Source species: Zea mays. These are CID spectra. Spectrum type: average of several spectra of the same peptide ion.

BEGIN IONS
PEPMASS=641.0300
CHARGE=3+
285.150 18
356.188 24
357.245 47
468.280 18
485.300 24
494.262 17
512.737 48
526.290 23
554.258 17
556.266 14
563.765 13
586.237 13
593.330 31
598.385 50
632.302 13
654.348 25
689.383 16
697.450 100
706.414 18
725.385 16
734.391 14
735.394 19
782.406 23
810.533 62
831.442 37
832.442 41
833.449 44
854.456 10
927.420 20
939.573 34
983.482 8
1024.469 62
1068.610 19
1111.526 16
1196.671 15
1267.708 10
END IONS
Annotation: {"y3": 357.245, "y4": 485.300, "y5": 598.385, "y6": 697.450, "y7": 810.533, "y8": 939.573, "y9": 1068.610, "y11": 1196.671, "y12": 1267.708, "b4": 285.150, "b5": 356.188, "b7": 526.290, "b8": 654.348, "b9": 725.385, "b10": 782.406, "b13": 1111.526, "y4-17": 468.280, "y13-18^2+": 689.383}
Candidates:
  AAAAAAVQAGAEEIVLQPIK 0.99
Monoisotopic mass: 1920.0680 Da
Explained intensity: 55%
Bonds covered: 13 of 19